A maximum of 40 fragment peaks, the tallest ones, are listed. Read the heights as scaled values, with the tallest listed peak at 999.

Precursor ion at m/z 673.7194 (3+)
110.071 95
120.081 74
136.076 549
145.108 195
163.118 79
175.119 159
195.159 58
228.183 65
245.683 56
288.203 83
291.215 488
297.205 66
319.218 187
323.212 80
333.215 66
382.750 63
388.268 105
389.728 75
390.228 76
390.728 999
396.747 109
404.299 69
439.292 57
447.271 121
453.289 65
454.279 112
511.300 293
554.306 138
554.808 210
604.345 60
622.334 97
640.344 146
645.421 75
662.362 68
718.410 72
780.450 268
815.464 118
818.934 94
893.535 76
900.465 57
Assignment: (itraq4)-VK(itraq4)EFLANNPSLTEIR
Confidence in the match: fairly high, 90%
Runners-up: none close
Modified residues: an iTRAQ 4-plex tag on the N-terminus and an iTRAQ 4-plex tag on K2
Molecular formula: C85[13C]6H151N23[15N]2O26
Theoretical neutral mass: 2018.1404 Da
Mass error: -2.0 ppm
Peak identities: 175.119 y1, 288.203 y2, 718.410 y6, 815.464 y7, 645.421 b3, 323.212 b3^2+, 396.747 b4^2+, 453.289 b5^2+, 120.081 imm. F, 145.108 tag ion

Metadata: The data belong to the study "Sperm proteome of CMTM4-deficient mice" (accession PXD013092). This one is from Mus musculus. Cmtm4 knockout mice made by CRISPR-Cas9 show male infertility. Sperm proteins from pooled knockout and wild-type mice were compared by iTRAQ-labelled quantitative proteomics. Sample conditions: material: sperm; itraq mix: Cmtm4 knockout and wild type. Cleaved with trypsin. The mass spectrometer was Q Exactive.